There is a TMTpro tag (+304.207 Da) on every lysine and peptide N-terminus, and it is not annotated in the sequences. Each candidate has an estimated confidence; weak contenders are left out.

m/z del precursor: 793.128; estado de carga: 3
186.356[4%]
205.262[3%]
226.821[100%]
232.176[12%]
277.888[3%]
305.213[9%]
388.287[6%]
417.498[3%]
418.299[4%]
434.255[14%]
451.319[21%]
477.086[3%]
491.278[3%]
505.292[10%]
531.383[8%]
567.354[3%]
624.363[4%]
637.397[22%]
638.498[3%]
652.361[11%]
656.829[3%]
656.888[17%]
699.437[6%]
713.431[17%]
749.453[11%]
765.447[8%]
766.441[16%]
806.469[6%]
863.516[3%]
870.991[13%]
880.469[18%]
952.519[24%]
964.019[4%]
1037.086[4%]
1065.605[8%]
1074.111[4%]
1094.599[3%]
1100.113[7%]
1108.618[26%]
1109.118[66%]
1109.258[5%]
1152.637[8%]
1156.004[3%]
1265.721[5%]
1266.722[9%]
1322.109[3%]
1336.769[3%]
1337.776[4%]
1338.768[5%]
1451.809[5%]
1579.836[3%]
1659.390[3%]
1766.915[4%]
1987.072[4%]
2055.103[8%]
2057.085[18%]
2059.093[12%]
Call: EAFIDKIWEWK (confidence 0.99)
PTMs: only the fixed ones
Matched intensity: 38%
Residues the ladder does not order: none
Marked peaks: 305.213 = intact tag; 434.255 = b1; 451.319 = y1; 505.292 = b2; 624.363 = a3; 637.397 = y2; 652.361 = b3; 656.888 = b6²⁺; 713.431 = b7²⁺; 749.453 = y6²⁺; 765.447 = b4; 766.441 = y3; 806.469 = b8²⁺; 863.516 = y8²⁺; 870.991 = b9²⁺; 880.469 = b5; 952.519 = y4; 1065.605 = y5

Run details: The proteins had been digested by trypsin. Mass spectrometer: Orbitrap Fusion Lumos.